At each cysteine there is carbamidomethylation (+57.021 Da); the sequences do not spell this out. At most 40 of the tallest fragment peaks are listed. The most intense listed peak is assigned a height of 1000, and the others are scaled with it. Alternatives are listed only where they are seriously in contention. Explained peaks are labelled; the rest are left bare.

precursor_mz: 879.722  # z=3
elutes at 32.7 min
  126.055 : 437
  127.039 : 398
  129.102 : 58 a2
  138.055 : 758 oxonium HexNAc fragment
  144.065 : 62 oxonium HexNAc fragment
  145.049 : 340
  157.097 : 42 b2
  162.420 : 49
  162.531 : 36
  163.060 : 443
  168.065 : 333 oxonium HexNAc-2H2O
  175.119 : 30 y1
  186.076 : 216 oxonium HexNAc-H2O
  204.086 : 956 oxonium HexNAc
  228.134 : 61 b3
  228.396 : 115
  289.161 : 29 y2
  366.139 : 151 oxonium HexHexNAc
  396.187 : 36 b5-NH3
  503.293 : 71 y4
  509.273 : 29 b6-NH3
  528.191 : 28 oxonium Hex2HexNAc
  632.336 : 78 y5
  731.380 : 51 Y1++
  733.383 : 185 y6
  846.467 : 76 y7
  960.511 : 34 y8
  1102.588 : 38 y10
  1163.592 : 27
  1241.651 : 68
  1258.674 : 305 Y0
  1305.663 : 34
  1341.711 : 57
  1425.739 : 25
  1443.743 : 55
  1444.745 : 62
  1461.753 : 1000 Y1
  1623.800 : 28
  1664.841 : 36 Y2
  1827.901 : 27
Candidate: GVAAN(HexNAc2Hex6)LTETLNR [0.90]
Modifications: an N-glycan of composition HexNAc2Hex6 on N5
Chemical formula: C104H177N19O59
Calculated monoisotopic mass: 2636.1434 Da
Precursor neutral mass: 2636.144 Da
Stretches of unproven order: G1-V2, T9-L10

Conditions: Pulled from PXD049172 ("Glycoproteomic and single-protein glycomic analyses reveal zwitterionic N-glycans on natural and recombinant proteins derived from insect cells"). Organisms in this study: Spodoptera frugiperda and Trichoplusia ni. Proteins were subjected to digestion with trypsin. Acquisition was done on Orbitrap Exploris 480.